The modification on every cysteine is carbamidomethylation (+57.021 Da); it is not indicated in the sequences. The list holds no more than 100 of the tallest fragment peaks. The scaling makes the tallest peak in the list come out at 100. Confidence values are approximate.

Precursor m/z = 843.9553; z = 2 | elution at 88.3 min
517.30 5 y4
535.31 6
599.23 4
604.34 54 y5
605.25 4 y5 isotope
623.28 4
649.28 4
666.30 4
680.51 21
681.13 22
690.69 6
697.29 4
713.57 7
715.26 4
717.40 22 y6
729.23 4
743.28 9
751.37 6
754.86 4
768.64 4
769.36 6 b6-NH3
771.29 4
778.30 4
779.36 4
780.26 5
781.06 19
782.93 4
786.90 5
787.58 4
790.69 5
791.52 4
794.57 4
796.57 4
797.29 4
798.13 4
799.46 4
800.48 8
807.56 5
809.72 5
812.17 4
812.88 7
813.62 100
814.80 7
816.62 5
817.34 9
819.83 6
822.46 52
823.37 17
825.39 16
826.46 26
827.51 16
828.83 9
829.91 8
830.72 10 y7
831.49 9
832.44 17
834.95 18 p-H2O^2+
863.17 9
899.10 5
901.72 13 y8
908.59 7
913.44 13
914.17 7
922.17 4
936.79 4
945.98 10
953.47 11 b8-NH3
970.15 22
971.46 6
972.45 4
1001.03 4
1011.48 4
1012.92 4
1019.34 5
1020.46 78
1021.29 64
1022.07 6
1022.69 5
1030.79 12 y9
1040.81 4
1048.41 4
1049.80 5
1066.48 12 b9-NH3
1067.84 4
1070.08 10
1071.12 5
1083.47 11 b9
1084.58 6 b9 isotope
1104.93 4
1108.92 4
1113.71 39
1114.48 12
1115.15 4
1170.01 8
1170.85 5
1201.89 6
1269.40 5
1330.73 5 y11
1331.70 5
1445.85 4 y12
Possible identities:
- QLDEK(+43.01)EALISQLTR 45%
- (+43.01)-QLDEKEALISQLTR 15%
Measured neutral mass: 1685.896 Da

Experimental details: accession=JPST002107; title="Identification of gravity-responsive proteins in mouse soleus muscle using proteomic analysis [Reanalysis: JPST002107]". The sample derives from Mus musculus. Soleus muscle proteins, apparently split into soluble and insoluble fractions, tryptic digestion, LC-MS/MS data-dependent acquisition on LTQ Orbitrap Elite; Mascot search against UniProt, 1% FDR; label-free quantification in Progenesis. Sample details: strain: C57BL/6J; material: soleus muscle; treatment: hindlimb unloading. Protease used: trypsin. Analysis was carried out on LTQ Orbitrap Elite. The fragment scans are low resolution (about ±0.5 m/z).